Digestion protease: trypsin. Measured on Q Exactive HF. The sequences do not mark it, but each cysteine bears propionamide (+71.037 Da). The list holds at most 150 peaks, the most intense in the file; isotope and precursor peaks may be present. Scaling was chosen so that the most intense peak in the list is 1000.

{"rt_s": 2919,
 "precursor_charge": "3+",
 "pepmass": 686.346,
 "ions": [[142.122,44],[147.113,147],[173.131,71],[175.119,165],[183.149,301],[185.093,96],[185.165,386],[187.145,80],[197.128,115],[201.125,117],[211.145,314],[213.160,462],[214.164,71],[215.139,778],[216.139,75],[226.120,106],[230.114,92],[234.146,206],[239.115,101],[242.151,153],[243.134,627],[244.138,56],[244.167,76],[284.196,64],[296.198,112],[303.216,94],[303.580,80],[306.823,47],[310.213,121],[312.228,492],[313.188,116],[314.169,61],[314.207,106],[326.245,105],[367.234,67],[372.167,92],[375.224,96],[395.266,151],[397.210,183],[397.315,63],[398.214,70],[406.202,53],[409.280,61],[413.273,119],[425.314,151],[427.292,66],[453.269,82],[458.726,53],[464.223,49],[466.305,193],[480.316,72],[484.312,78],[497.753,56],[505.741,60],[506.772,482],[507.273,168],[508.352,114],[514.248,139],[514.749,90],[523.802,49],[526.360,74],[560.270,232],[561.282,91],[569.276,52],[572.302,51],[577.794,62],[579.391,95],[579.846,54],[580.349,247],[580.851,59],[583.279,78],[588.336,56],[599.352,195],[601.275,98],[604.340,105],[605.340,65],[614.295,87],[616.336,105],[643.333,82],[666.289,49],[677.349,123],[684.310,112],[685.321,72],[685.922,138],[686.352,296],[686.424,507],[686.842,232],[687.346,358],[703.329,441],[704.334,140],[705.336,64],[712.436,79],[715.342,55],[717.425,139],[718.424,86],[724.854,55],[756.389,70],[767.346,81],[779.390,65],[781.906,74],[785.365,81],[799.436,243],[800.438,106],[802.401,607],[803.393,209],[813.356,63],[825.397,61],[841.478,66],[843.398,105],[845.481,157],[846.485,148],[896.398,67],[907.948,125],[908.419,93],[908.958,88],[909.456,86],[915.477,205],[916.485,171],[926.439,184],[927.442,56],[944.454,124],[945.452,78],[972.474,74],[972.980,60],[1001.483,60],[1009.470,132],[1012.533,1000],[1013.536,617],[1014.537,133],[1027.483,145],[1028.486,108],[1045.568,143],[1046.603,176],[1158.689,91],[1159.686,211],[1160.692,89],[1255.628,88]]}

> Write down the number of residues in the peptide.
Residues: 17.

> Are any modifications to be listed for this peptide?
Yes, the peptide has methylation on E13.

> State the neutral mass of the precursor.
From (m/z − 1.00728) × 3 we get 2056.016 Da.

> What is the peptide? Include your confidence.
LEAYHTQTTPLVE(me)YYSK (probable, 90%)

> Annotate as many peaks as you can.
147.113 (y1); 183.149 (PL-28 internal); 185.165 (LV-28 internal); 211.145 (PL internal); 213.160 (LV internal); 214.164 (LV internal 13C); 215.139 (a2); 230.114 (TQ internal); 234.146 (y2); 239.115 (HT internal); 243.134 (b2); 244.138 (b2 13C); 310.213 (PLV internal); 314.169 (b3); 372.167 (AYH internal); 397.210 (y3); 398.214 (y3 13C); 453.269 (PLVE(me) internal); 464.223 (b8-17^2); 506.772 (y8^2); 507.273 (y8^2 13C); 514.248 (b9-18^2); 514.749 (b9-18^2 13C); 560.270 (y4); 614.295 (b5); 616.336 (PLVE(me)Y internal); 687.346 (a6); 703.329 (y5); 704.334 (y5 13C); 705.336 (y5 13C2); 715.342 (b6); 781.906 (y13-18^2); 785.365 (y6-17); 802.401 (y6); 825.397 (b7-18); 843.398 (b7); 907.948 (y15^2); 915.477 (y7); 916.485 (y7 13C); 926.439 (b8-18); 927.442 (b8-18 13C); 944.454 (b8); 945.452 (b8 13C); 972.474 (y16^2); 972.980 (y16^2 13C); 1012.533 (y8); 1013.536 (y8 13C); 1014.537 (y8 13C2); 1027.483 (b9-18); 1028.486 (b9-18 13C); 1255.628 (b11)

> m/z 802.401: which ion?
m/z 802.401 is due to y6, that is, the last 6 residues (VEYYSK), charge 1+.

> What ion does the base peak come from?
At m/z 1012.533: y8, corresponding to the last 8 residues (PLVEYYSK), charge 1+.

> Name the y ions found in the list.
y1, y2, y3, y4, y5, y6, y7, y8, y15 and y16.

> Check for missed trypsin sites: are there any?
None were missed.